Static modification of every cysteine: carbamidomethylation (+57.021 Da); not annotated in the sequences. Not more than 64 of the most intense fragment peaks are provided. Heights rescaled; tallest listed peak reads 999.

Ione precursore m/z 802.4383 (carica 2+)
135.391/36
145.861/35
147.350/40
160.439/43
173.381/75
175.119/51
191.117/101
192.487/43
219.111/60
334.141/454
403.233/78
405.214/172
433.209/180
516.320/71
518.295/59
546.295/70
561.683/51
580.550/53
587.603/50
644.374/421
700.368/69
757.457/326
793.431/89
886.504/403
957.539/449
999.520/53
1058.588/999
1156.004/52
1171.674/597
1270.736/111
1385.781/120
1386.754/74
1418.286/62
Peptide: AFDVLTAEIGALLDR (99%)
Modified residues: none; Precursor mass error: +0.2 ppm; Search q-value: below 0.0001; From protein: Uncharacterized protein (FEAC_16920, A0A0D8FWH5); Protein positions: 27-41
Annotation:
  1058.588 y10+
  1171.674 y11+
  334.141 b3+
  957.539 y9+
  644.374 y6+
  886.504 y8+
  757.457 y7+
  433.209 b4+
  405.214 a4+
  1385.781 y13+
  1270.736 y12+
  191.117 a2+
  793.431 precursor-H2O++
  403.233 y3+
  516.320 y4+
  546.295 b5+
  700.368 b7-H2O+
  219.111 b2+
  999.520 b10-H2O+
  175.119 y1+

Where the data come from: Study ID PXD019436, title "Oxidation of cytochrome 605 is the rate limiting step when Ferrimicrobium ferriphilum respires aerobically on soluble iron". The specimen is from Ferrimicrobium acidiphilum DSM 19497. Sample conditions: strain: DSM 19497; material: cells. The peptides come from proteins digested with trypsin. Precursors were fragmented using HCD; instrument: Orbitrap Fusion.